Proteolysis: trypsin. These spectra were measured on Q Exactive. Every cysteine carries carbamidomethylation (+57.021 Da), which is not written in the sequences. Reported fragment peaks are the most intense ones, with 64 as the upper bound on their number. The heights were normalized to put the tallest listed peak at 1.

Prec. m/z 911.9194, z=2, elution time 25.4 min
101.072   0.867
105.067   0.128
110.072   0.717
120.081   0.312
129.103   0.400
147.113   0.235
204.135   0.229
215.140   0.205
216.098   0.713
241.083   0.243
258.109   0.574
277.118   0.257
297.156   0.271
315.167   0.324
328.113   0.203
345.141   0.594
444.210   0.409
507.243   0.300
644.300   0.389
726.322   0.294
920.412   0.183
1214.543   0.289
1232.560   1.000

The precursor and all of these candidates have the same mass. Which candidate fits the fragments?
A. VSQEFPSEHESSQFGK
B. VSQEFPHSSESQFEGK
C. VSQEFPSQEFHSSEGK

The answer is C, VSQEFPSQEFHSSEGK.

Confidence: 99%
Peak annotations:
1232.560  y11
101.072  imm(Q)
110.072  imm(H)
216.098  internal SQ
345.141  internal SQE
258.109  internal QE
444.210  b4
129.103  y1-H2O
644.300  y6
315.167  b3
120.081  imm(F)
507.243  y5
726.322  internal PSQEFH
1214.543  y11-H2O
297.156  b3-H2O
277.118  internal EF
147.113  y1
204.135  y2
920.412  y8